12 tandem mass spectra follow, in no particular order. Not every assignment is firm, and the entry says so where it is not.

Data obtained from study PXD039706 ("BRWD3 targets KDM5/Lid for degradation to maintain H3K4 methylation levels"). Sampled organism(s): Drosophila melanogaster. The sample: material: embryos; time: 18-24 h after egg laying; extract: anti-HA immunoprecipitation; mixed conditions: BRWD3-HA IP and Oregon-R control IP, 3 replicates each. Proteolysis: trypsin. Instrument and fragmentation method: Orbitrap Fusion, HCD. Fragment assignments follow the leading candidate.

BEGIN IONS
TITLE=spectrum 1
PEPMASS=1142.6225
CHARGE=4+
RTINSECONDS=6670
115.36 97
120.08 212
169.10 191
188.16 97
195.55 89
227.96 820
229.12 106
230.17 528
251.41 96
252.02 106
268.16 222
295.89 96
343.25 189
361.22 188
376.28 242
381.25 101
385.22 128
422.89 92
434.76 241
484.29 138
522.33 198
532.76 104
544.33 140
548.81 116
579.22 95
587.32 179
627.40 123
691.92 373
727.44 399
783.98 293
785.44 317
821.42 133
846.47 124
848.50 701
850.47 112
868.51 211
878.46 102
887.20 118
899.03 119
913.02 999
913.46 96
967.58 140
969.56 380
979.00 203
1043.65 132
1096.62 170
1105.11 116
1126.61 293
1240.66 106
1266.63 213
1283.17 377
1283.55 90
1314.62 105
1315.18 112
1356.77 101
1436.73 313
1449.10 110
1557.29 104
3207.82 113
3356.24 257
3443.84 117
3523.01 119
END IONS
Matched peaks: intact tag = 230.17, internal-PAV = 268.16, b1 = 343.25, y1 = 376.28, internal-IPAV = 381.25, b5^2 = 522.33, b3 = 587.32, b7^2 = 627.40, b8^2 = 691.92, b9^2 = 727.44, b10^2 = 783.98, b11^2 = 848.50, b12^2 = 913.02, b13^2 = 969.56, b5 = 1043.65, y20^2 = 1266.63, y21-CH4SO^2 = 1283.17, y21^2 = 1315.18, y25^2 = 1557.29
Putative peptide: [TMT6plex]-IEDVK[TMT6plex]PIEAIEEIPAVIVESLDQSRPQEM[Oxidation]QEEAK[TMT6plex] at M+1
Match confidence: likely, 80%
Competing matches: [TMT6plex]-IEDVK[TMT6plex]PIEAIEEIPAVIVESLDQSRP[Oxidation]QEMQEEAK[TMT6plex] at M+1 (unlikely, 5%); other (unlikely, 15%)
Same sequence; the site is what is uncertain.

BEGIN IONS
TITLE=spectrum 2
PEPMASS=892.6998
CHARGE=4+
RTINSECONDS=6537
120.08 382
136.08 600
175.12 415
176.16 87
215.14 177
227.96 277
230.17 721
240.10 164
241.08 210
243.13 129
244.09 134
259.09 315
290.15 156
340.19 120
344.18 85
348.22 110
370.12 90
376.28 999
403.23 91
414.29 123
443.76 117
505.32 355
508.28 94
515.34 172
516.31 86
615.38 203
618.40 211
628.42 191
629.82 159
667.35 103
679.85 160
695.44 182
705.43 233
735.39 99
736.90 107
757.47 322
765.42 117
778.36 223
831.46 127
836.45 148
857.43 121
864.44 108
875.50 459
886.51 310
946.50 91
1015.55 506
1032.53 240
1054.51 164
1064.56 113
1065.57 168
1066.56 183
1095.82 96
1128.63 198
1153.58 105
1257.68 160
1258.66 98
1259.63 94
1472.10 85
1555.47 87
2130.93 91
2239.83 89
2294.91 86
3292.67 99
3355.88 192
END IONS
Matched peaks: imm. F = 120.08, imm. Y = 136.08, intact tag = 230.17, y3^2 = 348.22, y1 = 376.28, y8^2 = 629.82, y3 = 695.44, b5 = 778.36, y12^2 = 857.43, b7 = 1054.51, b8 = 1153.58
Putative peptide: [TMT6plex]-ETGC[Carbamidomethyl]TLYVIEDQTINEIVGEFDDYRK[TMT6plex] at M+2
Match confidence: probable, 85%
Competing matches: other (unlikely, 15%)
Order not shown by the fragments: E1-T5, L6-Y7, I9-I14, N15-V18, G19-D23, Y24-R25

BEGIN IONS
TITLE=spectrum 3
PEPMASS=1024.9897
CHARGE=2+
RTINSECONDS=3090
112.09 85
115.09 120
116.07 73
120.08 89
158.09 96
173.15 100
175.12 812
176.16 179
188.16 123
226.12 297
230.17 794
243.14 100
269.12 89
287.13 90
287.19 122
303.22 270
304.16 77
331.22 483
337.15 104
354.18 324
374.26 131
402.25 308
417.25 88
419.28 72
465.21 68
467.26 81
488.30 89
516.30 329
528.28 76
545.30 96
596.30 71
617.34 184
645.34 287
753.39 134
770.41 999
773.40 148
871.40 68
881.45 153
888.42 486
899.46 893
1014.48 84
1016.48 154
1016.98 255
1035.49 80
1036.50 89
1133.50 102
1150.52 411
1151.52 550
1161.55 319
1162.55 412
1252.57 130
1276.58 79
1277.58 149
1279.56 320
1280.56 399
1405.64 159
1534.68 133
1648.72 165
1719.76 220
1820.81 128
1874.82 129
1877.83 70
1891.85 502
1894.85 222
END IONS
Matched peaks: imm. R-NH3 = 112.09, imm. F = 120.08, y1-NH3 = 158.09, y1 = 175.12, internal-PQ = 226.12, intact tag = 230.17, y2-NH3 = 287.13, a1 = 303.22, y2 = 304.16, b1 = 331.22, internal-PQQ = 354.18, a2 = 374.26, b2 = 402.25, y3 = 417.25, internal-PQQL = 467.26, a3 = 488.30, b3 = 516.30, y4-NH3 = 528.28, y4 = 545.30, internal-PQQLE = 596.30, a4 = 617.34, b4 = 645.34, y6-NH3 = 753.39, y6 = 770.41, b5 = 773.40, b6-NH3 = 871.40, y7-H2O = 881.45, b6 = 888.42, y7 = 899.46, y8 = 1014.48, parent-NH3^2 = 1016.48, parent-NH3^2 iso1 = 1016.98, b7 = 1035.49, b7 iso1 = 1036.50, b8-NH3 = 1133.50, b8 = 1150.52, b8 iso1 = 1151.52, y9 = 1161.55, y9 iso1 = 1162.55, y10 = 1276.58, b9 = 1279.56, b9 iso1 = 1280.56
Putative peptide: [TMT6plex]-TANEQDFDEPQQLER
Match confidence: confident, 99%
Order not shown by the fragments: P10-Q11

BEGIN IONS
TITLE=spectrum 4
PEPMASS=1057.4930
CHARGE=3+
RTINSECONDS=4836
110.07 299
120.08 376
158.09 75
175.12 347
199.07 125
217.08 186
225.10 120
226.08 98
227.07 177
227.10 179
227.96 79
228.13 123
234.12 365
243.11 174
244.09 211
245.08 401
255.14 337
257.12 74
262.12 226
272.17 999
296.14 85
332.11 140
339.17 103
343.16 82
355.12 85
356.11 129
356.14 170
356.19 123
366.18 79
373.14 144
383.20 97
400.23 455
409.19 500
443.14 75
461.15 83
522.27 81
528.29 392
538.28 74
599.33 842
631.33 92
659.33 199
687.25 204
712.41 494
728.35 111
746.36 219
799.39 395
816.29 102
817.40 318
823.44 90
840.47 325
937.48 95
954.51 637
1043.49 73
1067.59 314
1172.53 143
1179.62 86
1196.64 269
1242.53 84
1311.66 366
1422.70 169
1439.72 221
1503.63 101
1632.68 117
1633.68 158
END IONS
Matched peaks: imm. H = 110.07, imm. F = 120.08, y1-NH3 = 158.09, y1 = 175.12, internal-ES-H2O = 199.07, internal-ES = 217.08, internal-HS = 225.10, internal-ED-H2O = 227.07, internal-PE = 227.10, internal-VQ = 228.13, a2 = 234.12, internal-NQ = 243.11, internal-QD = 244.09, internal-ED = 245.08, y2-NH3 = 255.14, internal-QQ = 257.12, b2 = 262.12, y2 = 272.17, internal-HSA = 296.14, internal-SED = 332.11, internal-VQD = 343.16, internal-QDE-H2O = 355.12, internal-PEE = 356.14, internal-LNQ = 356.19, internal-QDE = 373.14, y3-NH3 = 383.20, y3 = 400.23, b3 = 409.19, internal-ESED = 461.15, b4 = 522.27, y4 = 528.29, y5 = 599.33, a5 = 631.33, b5 = 659.33, internal-PEESED = 687.25, y6 = 712.41, b6-H2O = 728.35, b6 = 746.36, b7-H2O = 799.39, b7 = 817.40, y7-NH3 = 823.44, y7 = 840.47, y8-NH3 = 937.48, y8 = 954.51, b9 = 1043.49, y9 = 1067.59, b10 = 1172.53, y10-NH3 = 1179.62, y10 = 1196.64, b11-NH3 = 1242.53, y11 = 1311.66, y12-NH3 = 1422.70, y12 = 1439.72, b13 = 1503.63, b14 = 1632.68, b14 iso1 = 1633.68
Putative peptide: NFFIHSAPEESEDEVQDELNQLAQQPR
Match confidence: confident, 99%
Order not shown by the fragments: N1-F2, P8-E9, S11-D13

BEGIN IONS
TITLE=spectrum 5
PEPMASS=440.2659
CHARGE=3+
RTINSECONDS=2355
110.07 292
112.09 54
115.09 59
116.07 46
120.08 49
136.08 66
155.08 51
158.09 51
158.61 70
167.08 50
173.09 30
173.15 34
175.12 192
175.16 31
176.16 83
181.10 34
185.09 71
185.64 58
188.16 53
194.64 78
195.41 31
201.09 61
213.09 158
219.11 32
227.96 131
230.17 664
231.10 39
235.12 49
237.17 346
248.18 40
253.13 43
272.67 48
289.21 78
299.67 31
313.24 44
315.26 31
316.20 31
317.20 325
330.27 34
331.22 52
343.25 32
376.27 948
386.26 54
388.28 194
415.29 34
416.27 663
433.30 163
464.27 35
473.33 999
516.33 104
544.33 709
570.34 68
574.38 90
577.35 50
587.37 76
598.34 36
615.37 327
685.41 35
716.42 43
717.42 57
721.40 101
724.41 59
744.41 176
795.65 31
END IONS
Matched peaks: internal-AE-CO = 173.09, internal-AE = 201.09, internal-ET-H2O = 213.09, intact tag = 230.17, internal-ET = 231.10, y2^2 = 237.17, a1 = 289.21, b1 = 317.20, y1 = 376.27, a2 = 388.28, b2 = 416.27, y2 = 473.33, a3 = 516.33, b3 = 544.33, y3 = 574.38, a4 = 587.37, b4-NH3 = 598.34, b4 = 615.37, y4-H2O = 685.41, a5 = 716.42, a5 iso1 = 717.42, b5 = 744.41
Putative peptide: [TMT6plex]-SVQAETPK[TMT6plex] at M+1
Match confidence: confident, 99%
Order not shown by the fragments: none

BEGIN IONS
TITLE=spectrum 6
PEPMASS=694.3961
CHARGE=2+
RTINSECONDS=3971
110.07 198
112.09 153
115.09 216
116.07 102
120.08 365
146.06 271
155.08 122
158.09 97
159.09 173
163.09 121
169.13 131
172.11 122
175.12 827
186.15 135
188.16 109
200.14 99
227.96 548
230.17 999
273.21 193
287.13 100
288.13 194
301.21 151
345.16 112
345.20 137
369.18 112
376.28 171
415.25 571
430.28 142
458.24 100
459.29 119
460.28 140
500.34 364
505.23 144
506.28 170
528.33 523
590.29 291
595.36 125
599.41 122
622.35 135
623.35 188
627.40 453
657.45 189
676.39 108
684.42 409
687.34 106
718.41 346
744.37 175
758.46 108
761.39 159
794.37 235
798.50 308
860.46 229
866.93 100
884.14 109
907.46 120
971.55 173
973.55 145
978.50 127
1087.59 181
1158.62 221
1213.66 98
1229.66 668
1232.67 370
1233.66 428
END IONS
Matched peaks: imm. R-NH3 = 112.09, y1-NH3 = 158.09, imm. W = 159.09, y1 = 175.12, intact tag = 230.17, a1 = 273.21, y2-NH3 = 287.13, b1 = 301.21, internal-GPW[Trp->Kynurenin] = 345.16, b2 = 415.25, internal-GPW[Trp->Kynurenin]I = 458.24, a3 = 500.34, b3 = 528.33, y4-NH3 = 590.29, a4 = 599.41, b4 = 627.40, b5 = 684.42, y5-NH3 = 687.34, y6-NH3 = 744.37, y6 = 761.39, y7 = 860.46, b7 = 971.55, y8 = 973.55, y9 = 1087.59
Putative peptide: [TMT6plex]-ANIVGPW[Trp->Kynurenin]IER
Match confidence: probable, 90%
Order not shown by the fragments: P6-W7, I8-E9

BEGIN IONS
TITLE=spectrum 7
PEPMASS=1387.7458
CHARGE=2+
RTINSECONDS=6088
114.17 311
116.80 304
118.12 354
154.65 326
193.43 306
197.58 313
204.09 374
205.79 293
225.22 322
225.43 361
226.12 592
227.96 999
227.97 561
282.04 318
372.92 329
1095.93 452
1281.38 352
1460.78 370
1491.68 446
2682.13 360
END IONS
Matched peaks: b10 = 1460.78
Putative peptide: [TMT6plex]-FSDRHSIQIFVESLFFSQ[Deamidated]K[TMT6plex]
Match confidence: possible, 40%
Competing matches: [TMT6plex]-FSDRHSIQ[Deamidated]IFVESLFFSQK[TMT6plex] (unlikely, 15%); other (possible, 45%)

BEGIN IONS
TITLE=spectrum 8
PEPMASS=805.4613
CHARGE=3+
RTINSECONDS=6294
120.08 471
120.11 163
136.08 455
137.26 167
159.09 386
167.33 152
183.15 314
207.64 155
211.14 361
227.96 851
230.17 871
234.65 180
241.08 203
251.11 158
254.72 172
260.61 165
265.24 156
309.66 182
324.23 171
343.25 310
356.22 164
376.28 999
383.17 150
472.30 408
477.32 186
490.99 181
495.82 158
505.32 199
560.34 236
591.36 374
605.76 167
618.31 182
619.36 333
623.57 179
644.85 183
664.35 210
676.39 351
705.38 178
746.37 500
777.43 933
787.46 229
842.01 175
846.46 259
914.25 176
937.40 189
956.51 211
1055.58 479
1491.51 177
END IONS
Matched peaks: intact tag = 230.17, internal-PIL = 324.23, b1 = 343.25, internal-LLE = 356.22, y1 = 376.28, y2 = 477.32, y3 = 591.36, b3 = 618.31, b4 = 746.37, b6 = 956.51, b7 = 1055.58
Putative peptide: [TMT6plex]-LDC[Carbamidomethyl]QPLVPILLEMANTK[TMT6plex] at M+1
Match confidence: confident, 99%
Order not shown by the fragments: D2-C3, P5-L6, P8-A14

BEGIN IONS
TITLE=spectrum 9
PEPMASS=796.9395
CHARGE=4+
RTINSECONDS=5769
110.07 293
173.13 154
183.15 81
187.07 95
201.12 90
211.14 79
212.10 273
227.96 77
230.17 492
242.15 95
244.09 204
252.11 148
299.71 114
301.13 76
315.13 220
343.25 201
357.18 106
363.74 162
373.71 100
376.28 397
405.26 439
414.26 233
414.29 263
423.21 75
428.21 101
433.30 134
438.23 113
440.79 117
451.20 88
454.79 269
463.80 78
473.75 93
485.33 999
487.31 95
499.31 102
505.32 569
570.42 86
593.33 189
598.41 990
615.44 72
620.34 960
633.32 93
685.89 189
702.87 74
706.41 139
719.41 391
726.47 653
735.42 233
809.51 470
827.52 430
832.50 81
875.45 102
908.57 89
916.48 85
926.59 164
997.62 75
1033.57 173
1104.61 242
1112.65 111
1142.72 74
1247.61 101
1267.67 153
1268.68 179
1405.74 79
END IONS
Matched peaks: imm. H = 110.07, internal-TV-CO = 173.13, internal-AD = 187.07, internal-TV = 201.12, intact tag = 230.17, internal-LQ = 242.15, internal-DQ = 244.09, internal-NH = 252.11, internal-HY = 301.13, internal-ADQ = 315.13, b1 = 343.25, internal-DQL = 357.18, y1 = 376.28, b2 = 414.29, internal-ADQL = 428.21, internal-AQNH = 451.20, b3 = 485.33, y2-H2O = 487.31, y2 = 505.32, a4 = 570.42, b4 = 598.41, y3 = 620.34, y10^2 = 702.87, y4 = 719.41, b5 = 726.47, b6-H2O = 809.51, b6 = 827.52, y5 = 832.50, b7-H2O = 908.57, b7 = 926.59, b8 = 997.62, y7 = 1033.57, y8 = 1104.61, b9 = 1112.65, y9 = 1267.67, y9 iso1 = 1268.68
Putative peptide: [TMT6plex]-IAALQTVADQLIAQNHYASNLVDEK[TMT6plex] at M+1
Match confidence: likely, 70%
Competing matches: [TMT6plex]-IAALQTVADQLIAQN[Deamidated]HYASNLVDEK[TMT6plex] (unlikely, 10%); [TMT6plex]-IAALQTVADQLIAQ[Deamidated]NHYASNLVDEK[TMT6plex] (unlikely, 10%); other (unlikely, 10%)

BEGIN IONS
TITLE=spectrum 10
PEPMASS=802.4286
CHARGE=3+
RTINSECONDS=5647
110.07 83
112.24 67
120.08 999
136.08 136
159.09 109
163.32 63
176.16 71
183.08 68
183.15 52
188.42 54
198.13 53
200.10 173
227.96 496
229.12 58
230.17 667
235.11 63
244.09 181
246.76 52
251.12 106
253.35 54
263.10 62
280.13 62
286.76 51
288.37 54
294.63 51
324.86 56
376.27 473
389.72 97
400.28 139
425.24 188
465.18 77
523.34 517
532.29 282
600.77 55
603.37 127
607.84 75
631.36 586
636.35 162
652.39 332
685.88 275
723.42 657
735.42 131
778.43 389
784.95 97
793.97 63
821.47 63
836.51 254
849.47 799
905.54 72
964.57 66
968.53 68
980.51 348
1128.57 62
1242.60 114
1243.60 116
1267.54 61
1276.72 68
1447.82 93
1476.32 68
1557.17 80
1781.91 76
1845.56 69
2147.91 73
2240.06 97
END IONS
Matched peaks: imm. F = 120.08, internal-QA = 200.10, intact tag = 230.17, internal-FD-CO = 235.11, internal-DQ = 244.09, internal-FD = 263.10, y1 = 376.27, internal-AMFD = 465.18, y2 = 523.34, b3 = 532.29, a4 = 603.37, b4 = 631.36, y3 = 652.39, y4 = 723.42, b5 = 778.43, a6 = 821.47, y5 = 836.51, b6 = 849.47, y6 = 964.57, b7 = 980.51, b9 = 1242.60, b9 iso1 = 1243.60
Putative peptide: [TMT6plex]-TSNVFAMFDQAQIAEFK[TMT6plex]
Match confidence: probable, 90%
Order not shown by the fragments: T1-N3, F8-D9, Q10-A11

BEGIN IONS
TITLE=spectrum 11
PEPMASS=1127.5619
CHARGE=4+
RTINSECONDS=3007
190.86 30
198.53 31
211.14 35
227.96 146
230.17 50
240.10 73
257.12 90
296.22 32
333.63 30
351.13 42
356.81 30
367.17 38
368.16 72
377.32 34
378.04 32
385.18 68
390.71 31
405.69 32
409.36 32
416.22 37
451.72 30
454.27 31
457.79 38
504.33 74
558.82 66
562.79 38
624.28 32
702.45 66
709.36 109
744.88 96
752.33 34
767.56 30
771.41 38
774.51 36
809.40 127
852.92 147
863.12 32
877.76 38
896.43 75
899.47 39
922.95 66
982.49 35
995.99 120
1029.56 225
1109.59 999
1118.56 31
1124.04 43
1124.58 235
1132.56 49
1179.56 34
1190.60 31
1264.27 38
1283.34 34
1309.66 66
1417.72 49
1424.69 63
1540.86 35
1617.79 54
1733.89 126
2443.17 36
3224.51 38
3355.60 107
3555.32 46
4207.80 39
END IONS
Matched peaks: intact tag = 230.17, internal-QQQ = 385.18, y4 = 416.22, b6^2 = 558.82, y10^2 = 562.79, b2 = 702.45, b9^2 = 709.36, b10^2 = 744.88, y7 = 771.41, b11^2 = 809.40, b12^2 = 852.92, b13^2 = 896.43, y8 = 899.47, b14-H2O^2 = 922.95, b15^2 = 995.99, b17^2 = 1124.04, y10 = 1124.58, b18-NH3^2 = 1179.56, y12 = 1309.66, b9 = 1417.72, y13 = 1424.69, b11 = 1617.79, y16 = 1733.89
Putative peptide: [TMT6plex]-K[TMT6plex]DGEVEGEDAESSAQQQQQQAAPIVDGQPQQQVQSGPR at M+1
Match confidence: probable, 90%
Order not shown by the fragments: K1-D2, G3-E6, G7-D9, A14-Q15, Q18-A22, P23-V25, G27-Q28, P29-Q30, Q32-Q34, S35-R38

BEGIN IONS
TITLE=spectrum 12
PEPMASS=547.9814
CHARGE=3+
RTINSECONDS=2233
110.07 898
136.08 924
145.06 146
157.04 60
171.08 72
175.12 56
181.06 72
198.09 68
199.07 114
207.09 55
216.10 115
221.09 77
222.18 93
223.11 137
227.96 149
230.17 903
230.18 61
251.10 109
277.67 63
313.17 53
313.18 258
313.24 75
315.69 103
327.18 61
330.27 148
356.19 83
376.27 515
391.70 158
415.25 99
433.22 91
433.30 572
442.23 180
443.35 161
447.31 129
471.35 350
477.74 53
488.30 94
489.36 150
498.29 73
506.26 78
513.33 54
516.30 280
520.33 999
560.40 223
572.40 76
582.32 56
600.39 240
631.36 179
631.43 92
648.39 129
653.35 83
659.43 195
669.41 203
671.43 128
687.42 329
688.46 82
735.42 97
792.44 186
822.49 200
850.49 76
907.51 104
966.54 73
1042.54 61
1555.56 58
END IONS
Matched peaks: imm. Y = 136.08, internal-GS = 145.06, internal-SQ-H2O = 198.09, internal-SQ = 216.10, internal-YG = 221.09, internal-SY-CO = 223.11, intact tag = 230.17, internal-SY = 251.10, y4-H2O^2 = 315.69, a1 = 330.27, y1 = 376.27, y2 = 433.30, a2 = 443.35, b2 = 471.35, y3 = 520.33, a3 = 572.40, b3 = 600.39, y4-NH3 = 631.36, y4 = 648.39, a4 = 659.43, b4-H2O = 669.41, b4 = 687.42, y5 = 735.42, y6 = 792.44, a5 = 822.49, b5 = 850.49, b6 = 907.51, y8 = 1042.54
Putative peptide: K[TMT6plex]IESYGSQSGK[TMT6plex]
Match confidence: probable, 85%
Competing matches: other (unlikely, 15%)
Order not shown by the fragments: K1-I2